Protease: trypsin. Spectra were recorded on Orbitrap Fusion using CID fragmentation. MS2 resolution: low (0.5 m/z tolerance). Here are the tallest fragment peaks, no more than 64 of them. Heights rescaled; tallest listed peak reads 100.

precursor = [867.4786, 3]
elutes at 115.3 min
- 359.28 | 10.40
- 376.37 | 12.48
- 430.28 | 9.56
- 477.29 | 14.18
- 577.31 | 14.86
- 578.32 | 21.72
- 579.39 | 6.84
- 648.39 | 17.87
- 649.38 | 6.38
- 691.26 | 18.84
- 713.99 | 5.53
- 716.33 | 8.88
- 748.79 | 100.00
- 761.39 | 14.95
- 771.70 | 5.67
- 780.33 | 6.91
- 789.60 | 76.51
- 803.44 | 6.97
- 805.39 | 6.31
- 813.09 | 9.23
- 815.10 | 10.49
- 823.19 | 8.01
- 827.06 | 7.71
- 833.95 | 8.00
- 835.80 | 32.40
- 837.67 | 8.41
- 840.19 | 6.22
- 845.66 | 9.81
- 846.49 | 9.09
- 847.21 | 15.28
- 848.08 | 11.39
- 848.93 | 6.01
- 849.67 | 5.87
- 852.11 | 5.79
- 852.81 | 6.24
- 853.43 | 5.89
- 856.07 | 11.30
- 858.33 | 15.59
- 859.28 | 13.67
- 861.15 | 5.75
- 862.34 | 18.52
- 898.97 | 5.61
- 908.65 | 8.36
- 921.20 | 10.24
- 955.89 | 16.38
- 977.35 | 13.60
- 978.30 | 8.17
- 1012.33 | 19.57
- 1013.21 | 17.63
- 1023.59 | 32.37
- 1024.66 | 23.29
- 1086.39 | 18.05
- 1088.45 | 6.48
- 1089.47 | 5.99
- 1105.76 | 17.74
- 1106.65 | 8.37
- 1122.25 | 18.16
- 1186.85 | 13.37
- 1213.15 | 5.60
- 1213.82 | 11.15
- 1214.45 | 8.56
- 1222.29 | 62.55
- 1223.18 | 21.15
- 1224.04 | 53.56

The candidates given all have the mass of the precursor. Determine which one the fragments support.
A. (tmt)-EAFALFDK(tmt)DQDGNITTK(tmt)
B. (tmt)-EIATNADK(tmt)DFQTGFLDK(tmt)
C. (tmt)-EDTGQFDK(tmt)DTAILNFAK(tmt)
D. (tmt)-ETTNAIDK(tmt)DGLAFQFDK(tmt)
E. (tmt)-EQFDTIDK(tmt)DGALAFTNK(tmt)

A, sequence (tmt)-EAFALFDK(tmt)DQDGNITTK(tmt). Matched b and y ions per candidate: 21 for A, 3 for B, 8 for C, 4 for D and 3 for E.

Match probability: 0.99
Fragment ions: b1 or y1-NH3 359.28 | y1 376.37 | b2 430.28 | y2 477.29 | b3 577.31 | y3 578.32 | y3 M+1 579.39 | b4 648.39 | b4 M+1 649.38 | y4 or b8^2+ 691.26 | b9^2+ 748.79 | b5 761.39 | y10^2+ 789.60 | b10-H2O^2+ 803.44 | y5 805.39 | y11^2+ 847.21 | y6 862.34 | b6 908.65 | b13^2+ 955.89 | y13^2+ or y7 977.35 | b14^2+ or y14^2+ 1012.33 | b7 1023.59 | b7 M+1 1024.66 | y15^2+ 1086.39 | y8-NH3 1088.45 | y8 1105.76 | y8 M+1 1106.65